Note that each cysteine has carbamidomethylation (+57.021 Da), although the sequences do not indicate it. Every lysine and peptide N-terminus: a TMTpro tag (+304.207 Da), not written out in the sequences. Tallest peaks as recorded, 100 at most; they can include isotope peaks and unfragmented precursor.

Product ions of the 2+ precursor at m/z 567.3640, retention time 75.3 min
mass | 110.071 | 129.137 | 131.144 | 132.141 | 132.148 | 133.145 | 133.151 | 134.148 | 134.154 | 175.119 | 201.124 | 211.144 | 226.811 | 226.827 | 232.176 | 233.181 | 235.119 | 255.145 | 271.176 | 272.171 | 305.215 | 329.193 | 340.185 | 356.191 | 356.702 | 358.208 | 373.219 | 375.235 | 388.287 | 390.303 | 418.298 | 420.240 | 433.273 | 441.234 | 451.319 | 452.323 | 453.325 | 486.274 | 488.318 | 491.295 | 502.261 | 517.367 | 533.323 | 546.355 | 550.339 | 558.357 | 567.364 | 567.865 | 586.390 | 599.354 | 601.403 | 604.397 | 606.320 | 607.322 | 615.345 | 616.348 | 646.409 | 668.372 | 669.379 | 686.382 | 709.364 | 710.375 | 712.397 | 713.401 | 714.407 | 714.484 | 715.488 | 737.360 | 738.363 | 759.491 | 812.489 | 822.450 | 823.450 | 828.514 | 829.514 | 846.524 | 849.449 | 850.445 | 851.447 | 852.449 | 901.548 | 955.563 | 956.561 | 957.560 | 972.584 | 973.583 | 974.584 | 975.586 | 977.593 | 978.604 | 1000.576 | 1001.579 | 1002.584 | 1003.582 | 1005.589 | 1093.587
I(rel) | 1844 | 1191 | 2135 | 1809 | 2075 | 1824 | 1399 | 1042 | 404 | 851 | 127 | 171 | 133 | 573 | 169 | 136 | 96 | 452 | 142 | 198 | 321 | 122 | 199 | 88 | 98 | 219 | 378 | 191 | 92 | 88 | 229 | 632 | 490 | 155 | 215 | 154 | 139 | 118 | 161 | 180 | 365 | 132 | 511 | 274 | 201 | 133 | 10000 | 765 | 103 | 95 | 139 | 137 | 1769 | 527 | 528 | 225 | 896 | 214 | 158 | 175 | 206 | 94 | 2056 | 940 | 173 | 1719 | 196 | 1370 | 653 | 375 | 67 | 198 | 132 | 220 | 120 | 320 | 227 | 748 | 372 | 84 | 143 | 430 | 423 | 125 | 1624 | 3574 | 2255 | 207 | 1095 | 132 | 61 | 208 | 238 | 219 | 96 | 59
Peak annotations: 175.119 -> y1, 375.235 -> y3, 488.318 -> y4, 601.403 -> y5, 714.484 -> y6, 420.240 -> b1, 533.323 -> b2, 646.409 -> b3, 759.491 -> b4, 846.524 -> b5, 271.176 -> y2-17, 358.208 -> y3-17, 828.514 -> b5-18, 558.357 -> precursor-18(2+), 567.364 -> precursor(2+), 305.215 -> whole tag, 129.137 -> tag reporter, 131.144 -> tag reporter, 132.141 -> tag reporter, 132.148 -> tag reporter, 133.145 -> tag reporter, 133.151 -> tag reporter, 134.148 -> tag reporter, 134.154 -> tag reporter, 567.865 -> precursor(2+) iso1, 715.488 -> y6 iso1, 829.514 -> b5-18 iso1
Peptide: DILISLR - low; DIILSLR - low; DILLSLR - very low
These differ only by I and L, which have the same mass.
Neutral mass: 1132.713 Da

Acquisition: Proteins were proteolysed with trypsin. Acquisition instrument: Orbitrap Fusion Lumos.